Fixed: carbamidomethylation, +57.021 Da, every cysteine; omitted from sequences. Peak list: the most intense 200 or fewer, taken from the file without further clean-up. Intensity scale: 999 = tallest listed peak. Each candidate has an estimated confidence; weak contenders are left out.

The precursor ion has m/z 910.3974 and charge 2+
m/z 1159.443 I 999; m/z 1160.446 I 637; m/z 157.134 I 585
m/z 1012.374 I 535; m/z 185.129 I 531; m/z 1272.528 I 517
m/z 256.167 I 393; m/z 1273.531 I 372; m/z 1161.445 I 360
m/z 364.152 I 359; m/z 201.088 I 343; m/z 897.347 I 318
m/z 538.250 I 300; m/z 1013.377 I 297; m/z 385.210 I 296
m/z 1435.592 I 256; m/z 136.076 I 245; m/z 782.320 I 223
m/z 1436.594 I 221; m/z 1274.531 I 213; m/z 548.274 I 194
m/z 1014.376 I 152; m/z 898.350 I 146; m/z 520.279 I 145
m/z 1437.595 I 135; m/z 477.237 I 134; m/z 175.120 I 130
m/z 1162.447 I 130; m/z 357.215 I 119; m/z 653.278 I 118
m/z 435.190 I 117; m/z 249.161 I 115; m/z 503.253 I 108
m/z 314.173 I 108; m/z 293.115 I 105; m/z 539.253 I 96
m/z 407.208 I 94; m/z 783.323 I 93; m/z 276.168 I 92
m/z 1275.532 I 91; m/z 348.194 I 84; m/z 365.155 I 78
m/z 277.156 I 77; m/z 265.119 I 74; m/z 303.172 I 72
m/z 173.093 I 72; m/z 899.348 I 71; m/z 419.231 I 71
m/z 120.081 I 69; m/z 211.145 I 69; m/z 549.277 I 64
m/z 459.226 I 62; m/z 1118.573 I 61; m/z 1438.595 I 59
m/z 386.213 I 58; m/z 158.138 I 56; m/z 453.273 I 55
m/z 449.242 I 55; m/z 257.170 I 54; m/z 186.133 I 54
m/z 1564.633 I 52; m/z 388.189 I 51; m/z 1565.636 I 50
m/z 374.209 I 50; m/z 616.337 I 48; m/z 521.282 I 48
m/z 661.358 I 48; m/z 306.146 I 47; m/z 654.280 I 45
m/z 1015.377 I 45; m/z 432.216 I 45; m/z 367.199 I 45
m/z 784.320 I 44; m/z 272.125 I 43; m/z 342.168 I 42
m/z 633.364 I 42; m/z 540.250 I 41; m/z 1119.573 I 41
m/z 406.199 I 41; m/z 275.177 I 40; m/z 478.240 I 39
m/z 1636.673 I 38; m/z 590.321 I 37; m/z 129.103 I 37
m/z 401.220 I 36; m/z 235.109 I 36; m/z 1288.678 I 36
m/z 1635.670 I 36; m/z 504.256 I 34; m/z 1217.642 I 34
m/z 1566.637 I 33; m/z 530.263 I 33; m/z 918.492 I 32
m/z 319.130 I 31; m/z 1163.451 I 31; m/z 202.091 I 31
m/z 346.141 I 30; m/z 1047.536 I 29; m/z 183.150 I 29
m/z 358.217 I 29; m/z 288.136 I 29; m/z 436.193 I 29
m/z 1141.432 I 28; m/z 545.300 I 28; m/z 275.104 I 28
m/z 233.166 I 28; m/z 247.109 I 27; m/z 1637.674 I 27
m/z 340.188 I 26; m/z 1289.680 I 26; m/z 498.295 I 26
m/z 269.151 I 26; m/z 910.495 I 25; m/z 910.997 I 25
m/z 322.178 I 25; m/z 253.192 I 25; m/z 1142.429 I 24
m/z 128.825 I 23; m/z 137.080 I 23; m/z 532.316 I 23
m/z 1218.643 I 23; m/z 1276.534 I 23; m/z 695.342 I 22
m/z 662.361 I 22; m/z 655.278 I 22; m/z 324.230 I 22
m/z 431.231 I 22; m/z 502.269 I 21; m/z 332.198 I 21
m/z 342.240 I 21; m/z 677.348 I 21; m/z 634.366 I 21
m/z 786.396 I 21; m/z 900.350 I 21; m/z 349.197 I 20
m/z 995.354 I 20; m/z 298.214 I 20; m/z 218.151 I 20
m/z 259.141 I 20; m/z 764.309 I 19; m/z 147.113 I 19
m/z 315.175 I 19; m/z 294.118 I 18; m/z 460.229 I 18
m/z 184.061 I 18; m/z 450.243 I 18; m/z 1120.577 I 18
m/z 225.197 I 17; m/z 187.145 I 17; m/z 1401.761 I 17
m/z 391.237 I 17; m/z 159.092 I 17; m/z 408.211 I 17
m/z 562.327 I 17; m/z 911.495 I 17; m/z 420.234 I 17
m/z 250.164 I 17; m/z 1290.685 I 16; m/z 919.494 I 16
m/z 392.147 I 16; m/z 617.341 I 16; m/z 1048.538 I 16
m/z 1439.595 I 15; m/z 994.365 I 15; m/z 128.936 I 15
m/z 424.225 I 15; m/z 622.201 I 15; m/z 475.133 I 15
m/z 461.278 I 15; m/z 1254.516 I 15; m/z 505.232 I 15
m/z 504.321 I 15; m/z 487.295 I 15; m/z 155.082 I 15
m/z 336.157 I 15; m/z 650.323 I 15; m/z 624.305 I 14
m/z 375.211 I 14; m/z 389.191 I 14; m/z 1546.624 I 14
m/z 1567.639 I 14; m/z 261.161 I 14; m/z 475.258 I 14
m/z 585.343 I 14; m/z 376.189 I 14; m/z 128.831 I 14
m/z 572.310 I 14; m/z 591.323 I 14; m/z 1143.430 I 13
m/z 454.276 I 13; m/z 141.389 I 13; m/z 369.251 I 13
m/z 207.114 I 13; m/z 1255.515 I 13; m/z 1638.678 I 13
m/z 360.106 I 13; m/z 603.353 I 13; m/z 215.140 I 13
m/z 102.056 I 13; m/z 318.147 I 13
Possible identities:
1) ALAEYLFDDEDMMTR (prob. 99%)
Mods: none
Formula: C78H118N18O28S2
Share of listed intensity explained: 81%
Order not fixed by the main ion series: A1-L2
Ion assignments: 1159.443 [y9], 1160.446 [y9 13C], 157.134 [a2], 1012.374 [y8], 185.129 [b2], 1272.528 [y10], 256.167 [b3], 1273.531 [y10 13C], 1161.445 [y9 13C2], 364.152 [AEY internal], 201.088 [AE internal], 897.347 [y7], 538.250 [y4], 1013.377 [y8 13C], 385.210 [b4], 1435.592 [y11], 136.076 [immonium Y], 782.320 [y6], 1436.594 [y11 13C], 1274.531 [y10 13C2], 548.274 [b5], 1014.376 [y8 13C2], 898.350 [y7 13C], 520.279 [a5], 1437.595 [y11 13C2], 477.237 [LAEY internal], 175.120 [y1], 1162.447 [y9 13C3], 357.215 [a4], 653.278 [y5], 249.161 [YL-CO internal], 314.173 [LAE internal], 293.115 [EY internal], 539.253 [YLFD internal], 407.208 [y3], 783.323 [y6 13C], 276.168 [y2], 1275.532 [y10 13C3], 365.155 [AEY internal 13C], 277.156 [YL internal], 265.119 [EY-CO internal], 173.093 [AE-CO internal], 899.348 [y7 13C2], 120.081 [immonium F], 549.277 [b5 13C], 1438.595 [y11 13C3], 386.213 [b4 13C], 158.138 [a2 13C], 257.170 [b3 13C], 186.133 [b2 13C], 1564.633 [y12], 388.189 [EYL-H2O internal], 1565.636 [y12 13C], 521.282 [a5 13C], 661.358 [b6], 654.280 [y5 13C], 1015.377 [y8 13C3], 367.199 [b4-H2O], 784.320 [y6 13C2], 633.364 [a6], 406.199 [EYL internal], 478.240 [LAEY internal 13C], 1636.673 [y13 13C], 1635.670 [y13], 1566.637 [y12 13C2], 530.263 [b5-H2O], 202.091 [AE internal 13C], 346.141 [AEY-H2O internal], 358.217 [a4 13C], 1141.432 [y9-H2O], 275.104 [EY-H2O internal], 233.166 [LF-CO internal], 1637.674 [y13 13C2], 1142.429 [y9-H2O 13C], 137.080 [immonium Y 13C], 662.361 [b6 13C], 655.278 [y5 13C2], 634.366 [a6 13C], 900.350 [y7 13C3], 995.354 [y8-NH3], 259.141 [y2-NH3], 764.309 [y6-H2O], 315.175 [LAE internal 13C], 294.118 [EY internal 13C], 408.211 [y3 13C], 250.164 [YL-CO internal 13C], 994.365 [y8-H2O], 424.225 [YLF internal], 475.133 [DDED internal], 1254.516 [y10-H2O], 389.191 [EYL-H2O internal 13C], 1546.624 [y12-H2O], 1567.639 [y12 13C3], 261.161 [LF internal], 376.189 [LFD internal], 1143.430 [y9-H2O 13C2], 1255.515 [y10-H2O 13C], 1638.678 [y13 13C3], 360.106 [DDE internal], 102.056 [immonium E]
Likely co-fragmented peptide: GFTILAVAEGAISKEDAK, charge 2, m/z 910.49; its peaks: 147.113 [y1], 218.151 [y2], 306.146 [b3], 419.231 [b4], 532.316 [b5], 590.321 [y5], 603.353 [b6], 677.348 [y6], 918.492 [y9], 1047.536 [y10], 1118.573 [y11], 1217.642 [y12], 1288.678 [y13], 1401.761 [y14]

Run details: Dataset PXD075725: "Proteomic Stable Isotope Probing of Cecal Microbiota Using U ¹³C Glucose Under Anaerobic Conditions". The sample: organism: mouse cecal microbiota; treatment: 100% U-13C glucose labelling; medium: deoxygenated M9 medium with 0.3 g/L sodium thioglycolate; setting: anaerobic incubation. Proteins were subjected to digestion with trypsin. The instrument was Orbitrap Fusion Lumos, and the fragmentation method was HCD.